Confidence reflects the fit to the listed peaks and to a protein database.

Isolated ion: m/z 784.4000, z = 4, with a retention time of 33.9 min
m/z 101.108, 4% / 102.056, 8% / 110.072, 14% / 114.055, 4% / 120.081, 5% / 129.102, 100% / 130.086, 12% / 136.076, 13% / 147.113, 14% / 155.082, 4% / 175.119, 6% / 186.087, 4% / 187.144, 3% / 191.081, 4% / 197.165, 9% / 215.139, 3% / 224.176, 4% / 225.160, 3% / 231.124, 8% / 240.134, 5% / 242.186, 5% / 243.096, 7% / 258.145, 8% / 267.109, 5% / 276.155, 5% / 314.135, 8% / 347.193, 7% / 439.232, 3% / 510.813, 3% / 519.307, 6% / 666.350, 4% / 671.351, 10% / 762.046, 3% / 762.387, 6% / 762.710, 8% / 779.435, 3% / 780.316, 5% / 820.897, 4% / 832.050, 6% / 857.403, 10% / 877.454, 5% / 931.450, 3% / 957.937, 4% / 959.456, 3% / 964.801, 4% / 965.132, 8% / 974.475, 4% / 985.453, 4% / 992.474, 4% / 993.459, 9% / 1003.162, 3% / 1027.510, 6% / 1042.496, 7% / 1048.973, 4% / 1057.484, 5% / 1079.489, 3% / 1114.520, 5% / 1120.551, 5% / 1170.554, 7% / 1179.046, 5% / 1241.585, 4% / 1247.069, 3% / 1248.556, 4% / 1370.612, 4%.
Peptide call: KLTGIKHELQANC[+57.0215]YEEVKDRC[+57.0215]TLAEK with an M+1 precursor [highly likely, 90%]
Mods: carbamidomethylation on C13 and carbamidomethylation on C21 | Calculated mass: 3132.5696 Da | Share of listed intensity explained: 58% | Bond coverage: 11 of 25 | Organism: Homo sapiens
Peak identities: {"101.108": "a1+", "102.056": "imm E", "110.072": "imm H", "129.102": "y1-H2O+", "130.086": "y1-NH3+", "136.076": "imm Y", "147.113": "y1+", "224.176": "b2-H2O+", "225.160": "b2-NH3+", "242.186": "b2+", "258.145": "y2-H2O+", "276.155": "y2+", "347.193": "y3+", "439.232": "y7++", "510.813": "b9++", "820.897": "y13++", "877.454": "y7+", "957.937": "y15++", "964.801": "y24+++", "965.132": "y24+++ M+1", "974.475": "y8-H2O+", "992.474": "y8+", "993.459": "y16++", "1048.973": "y17-NH3++", "1057.484": "y17++", "1120.551": "b19-NH3++", "1247.069": "y20++"}

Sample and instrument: Sample origin: Homo sapiens. The sample: material: peripheral blood mononuclear cells; treatment: inflammatory stimulation; extract: nuclear proteins; method: Q Exactive LC-MS/MS. Proteins were proteolysed with trypsin. Fragmentation mode: HCD.